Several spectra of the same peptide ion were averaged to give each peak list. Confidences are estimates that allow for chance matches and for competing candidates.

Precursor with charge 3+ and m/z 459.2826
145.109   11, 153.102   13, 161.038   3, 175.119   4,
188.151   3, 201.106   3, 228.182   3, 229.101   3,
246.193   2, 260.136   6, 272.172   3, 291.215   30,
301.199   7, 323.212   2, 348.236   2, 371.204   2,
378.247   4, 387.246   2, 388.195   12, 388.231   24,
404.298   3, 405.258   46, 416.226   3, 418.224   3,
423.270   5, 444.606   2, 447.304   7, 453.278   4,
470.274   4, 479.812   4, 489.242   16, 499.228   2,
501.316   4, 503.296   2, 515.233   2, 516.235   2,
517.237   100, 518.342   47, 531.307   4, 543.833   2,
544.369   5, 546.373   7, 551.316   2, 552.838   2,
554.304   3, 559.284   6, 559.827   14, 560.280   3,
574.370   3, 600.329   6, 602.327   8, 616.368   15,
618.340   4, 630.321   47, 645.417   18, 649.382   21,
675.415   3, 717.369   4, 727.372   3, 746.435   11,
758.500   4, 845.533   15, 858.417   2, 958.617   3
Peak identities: 175.12 = y1, 272.17 = y2, 544.37 = y3, 645.42 = y4, 323.21 = y4²⁺, 758.50 = y5, 845.53 = y6, 423.27 = y6²⁺, 958.62 = y7, 479.81 = y7²⁺, 559.83 = y8²⁺, 418.22 = b2, 531.31 = b3, 618.34 = b4, 552.84 = b7²⁺, 551.32 = y8-NH3²⁺, 600.33 = b4-H2O, 543.83 = b7-H2O²⁺, 453.28 = precursor-H2O³⁺, 145.11 = whole tag
Best match: [+144.1021]-IC[+57.0215]ISITK[+144.1021]PR
Confidence: 99%
Modifications: an iTRAQ 4-plex tag on the N-terminus, carbamidomethylation on C2 and an iTRAQ 4-plex tag on K7
Molecular formula: C55[13C]6H110N16[15N]2O15S
Calculated monoisotopic mass: 1374.8261 Da
Order taken from the database: none

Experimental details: Sample: Plasmodium falciparum. Method used for fragmentation: HCD.